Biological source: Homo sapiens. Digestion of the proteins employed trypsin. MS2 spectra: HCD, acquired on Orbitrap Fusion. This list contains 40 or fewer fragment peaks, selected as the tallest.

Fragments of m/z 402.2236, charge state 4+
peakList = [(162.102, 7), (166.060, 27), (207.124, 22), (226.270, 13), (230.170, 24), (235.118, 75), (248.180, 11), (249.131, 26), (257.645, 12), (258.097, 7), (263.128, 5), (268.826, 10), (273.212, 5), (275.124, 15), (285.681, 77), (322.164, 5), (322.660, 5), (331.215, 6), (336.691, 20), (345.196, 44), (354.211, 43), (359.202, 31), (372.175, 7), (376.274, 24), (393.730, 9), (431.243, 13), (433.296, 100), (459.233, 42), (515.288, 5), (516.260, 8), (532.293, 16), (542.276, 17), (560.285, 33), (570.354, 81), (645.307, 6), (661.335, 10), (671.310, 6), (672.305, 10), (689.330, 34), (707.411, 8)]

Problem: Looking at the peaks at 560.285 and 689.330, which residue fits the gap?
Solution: The distance between the peaks is 129.045, which fits the residue mass of glutamate (E), 129.043.

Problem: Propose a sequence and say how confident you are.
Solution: [TMT6plex]-DNTELPHHGK[TMT6plex] (99%)

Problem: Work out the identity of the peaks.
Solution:
433.296	y2
570.354	y3
285.681	y3 2+
235.118	PH internal
345.196	b1
354.211	y4 2+
689.330	b4
560.285	b3
230.170	cleaved tag
376.274	y1
207.124	PH-CO internal
542.276	b3-H2O
532.293	a3
275.124	HH internal
431.243	a2
672.305	b4-NH3
661.335	a4
268.826	y5 3+
707.411	y4
372.175	PHH internal
671.310	b4-H2O
515.288	y7-NH3 2+

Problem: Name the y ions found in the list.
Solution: y1, y2, y3, y4 and y5.

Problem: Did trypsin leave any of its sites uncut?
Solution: None present.